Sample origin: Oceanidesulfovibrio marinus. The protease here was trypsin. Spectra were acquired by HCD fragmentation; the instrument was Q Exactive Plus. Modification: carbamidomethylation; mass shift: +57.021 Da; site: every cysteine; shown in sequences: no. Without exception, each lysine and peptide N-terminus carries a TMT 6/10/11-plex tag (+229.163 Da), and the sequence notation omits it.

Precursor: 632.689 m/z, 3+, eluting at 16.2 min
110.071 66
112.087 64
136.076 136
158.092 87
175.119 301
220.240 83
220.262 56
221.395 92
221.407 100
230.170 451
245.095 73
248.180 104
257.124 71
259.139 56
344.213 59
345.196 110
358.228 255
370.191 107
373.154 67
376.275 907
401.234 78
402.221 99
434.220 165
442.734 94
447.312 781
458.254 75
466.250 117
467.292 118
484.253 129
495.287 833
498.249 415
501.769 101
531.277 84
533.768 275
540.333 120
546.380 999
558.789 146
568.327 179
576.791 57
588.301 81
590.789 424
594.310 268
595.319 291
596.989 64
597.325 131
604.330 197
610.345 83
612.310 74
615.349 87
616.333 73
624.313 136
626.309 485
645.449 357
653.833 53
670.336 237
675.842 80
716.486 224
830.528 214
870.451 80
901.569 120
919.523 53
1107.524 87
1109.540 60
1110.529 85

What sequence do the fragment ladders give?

The precursor sits at m/z 632.689 with charge 3+, so the neutral mass is 1895.045 Da.

For the y series, read from the C-terminus and start from water plus a proton (19.018):
y1 376.275: +357.257 = K(+229.16)
y2 447.312: +71.037 = A
y3 546.380: +99.068 = V
y4 645.449: +99.069 = V
y5 716.486: +71.037 = A
y6 830.528: +114.042 = N
y7 901.569: +71.041 = A
Going from the last y ion to the whole peptide (MH+): 994.48 = a gap that this step does not resolve

The b series is read from the N-terminus and starts from a proton (1.007):
b1 358.228: +357.221 = Q with the terminal +229.16
b2 495.287: +137.059 = H

Joining the ladders at b 495.287 and y 901.569: 500.20 = a gap that this step does not resolve

Sequence with mass gaps: QH{500.20}ANAVVAK.

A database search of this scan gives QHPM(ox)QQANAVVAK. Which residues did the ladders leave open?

The gap of 500.20 is PM(ox)QQ, calculated 500.205.
The peptide's calculated mass is 1895.045 Da.

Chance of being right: 99%
Matched peaks: 376.275 [y1], 447.312 [y2], 546.380 [y3], 645.449 [y4], 716.486 [y5], 830.528 [y6], 901.569 [y7], 358.228 [b1], 495.287 [b2], 370.191 [b4^2+], 434.220 [b5^2+], 498.249 [b6^2+], 533.768 [b7^2+], 590.789 [b8^2+], 626.309 [b9^2+], 675.842 [b10^2+], 467.292 [a2], 245.095 [int PM(ox)], 257.124 [int QQ], 373.154 [int PM(ox)Q], 110.071 [imm. H], 230.170 [intact tag]